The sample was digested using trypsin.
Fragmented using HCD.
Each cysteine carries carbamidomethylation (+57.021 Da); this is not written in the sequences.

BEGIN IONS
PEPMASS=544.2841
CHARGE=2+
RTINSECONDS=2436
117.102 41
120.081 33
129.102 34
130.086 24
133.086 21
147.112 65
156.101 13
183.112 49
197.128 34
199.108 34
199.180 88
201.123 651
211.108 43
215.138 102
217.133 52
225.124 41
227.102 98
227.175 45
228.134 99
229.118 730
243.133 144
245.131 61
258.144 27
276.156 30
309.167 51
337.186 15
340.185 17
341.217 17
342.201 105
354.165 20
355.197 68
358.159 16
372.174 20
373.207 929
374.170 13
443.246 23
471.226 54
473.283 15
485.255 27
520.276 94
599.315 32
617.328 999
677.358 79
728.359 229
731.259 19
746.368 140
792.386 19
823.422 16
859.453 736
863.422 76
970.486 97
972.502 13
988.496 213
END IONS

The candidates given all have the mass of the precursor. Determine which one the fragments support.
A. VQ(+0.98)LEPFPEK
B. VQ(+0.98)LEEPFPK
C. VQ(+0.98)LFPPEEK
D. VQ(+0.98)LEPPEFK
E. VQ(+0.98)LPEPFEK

(A)

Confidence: 99%
Matched peaks: 120.08 -> Imm-F, 129.10 -> y1-H2O, 130.09 -> y1-NH3, 147.11 -> y1, 199.11 -> int(EP-CO), 201.12 -> a2, 211.11 -> b2-H2O, 215.14 -> int(Q(+0.98)L-CO), 227.10 -> int(EP), 229.12 -> b2, 243.13 -> int(Q(+0.98)L), 258.14 -> y2-H2O, 276.16 -> y2, 309.17 -> y5 2+, 340.19 -> int(LEP), 342.20 -> b3, 354.17 -> int(Q(+0.98)LE-H2O), 355.20 -> y3-H2O, 372.17 -> int(Q(+0.98)LE), 373.21 -> y3, 374.17 -> int(EPF), 471.23 -> int(EPFP), 520.28 -> y4, 599.32 -> y5-H2O, 617.33 -> y5, 728.36 -> y6-H2O, 746.37 -> y6, 859.45 -> y7, 970.49 -> y8-H2O, 988.50 -> y8